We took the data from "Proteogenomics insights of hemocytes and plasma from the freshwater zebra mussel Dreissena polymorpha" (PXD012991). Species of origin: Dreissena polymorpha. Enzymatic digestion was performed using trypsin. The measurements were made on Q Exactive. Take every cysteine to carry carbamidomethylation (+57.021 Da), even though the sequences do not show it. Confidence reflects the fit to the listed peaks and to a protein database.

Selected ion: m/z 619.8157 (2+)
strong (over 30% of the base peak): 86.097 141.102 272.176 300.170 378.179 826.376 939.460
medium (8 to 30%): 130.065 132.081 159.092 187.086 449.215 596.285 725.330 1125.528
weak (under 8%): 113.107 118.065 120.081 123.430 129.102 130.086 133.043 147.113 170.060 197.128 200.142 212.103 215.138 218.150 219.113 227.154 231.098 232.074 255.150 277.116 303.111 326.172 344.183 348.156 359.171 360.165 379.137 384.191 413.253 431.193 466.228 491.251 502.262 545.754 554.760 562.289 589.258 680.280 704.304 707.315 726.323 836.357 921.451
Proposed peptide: IWLTEFACAK
Confidence in the match: confident
Calculated monoisotopic mass: 1237.6165 Da
Source protein: Asl1-like glycosyl hydrolase catalytic domain-containing protein (DPMN_048443, A0A9D4DA12)
Neutral mass: 1237.617 Da
Order not shown by the fragments: none
Peak assignments:
86.10 → immonium L/I
120.08 → immonium F
129.10 → y1-18
130.09 → y1-17
133.04 → immonium C(cam)
147.11 → y1
159.09 → immonium W
197.13 → internal LT-18
215.14 → internal LT
218.15 → y2
219.11 → internal FA
231.10 → internal TE
232.07 → internal AC
272.18 → a2
277.12 → internal EF
300.17 → b2
303.11 → internal ACA
326.17 → internal LTE-18
344.18 → internal LTE
348.16 → internal EFA
378.18 → y3
413.25 → b3
449.22 → y4
491.25 → internal LTEF
554.76 → y9-17^2
596.29 → y5
707.32 → y6-18
725.33 → y6
826.38 → y7
921.45 → y8-18
939.46 → y8
1125.53 → y9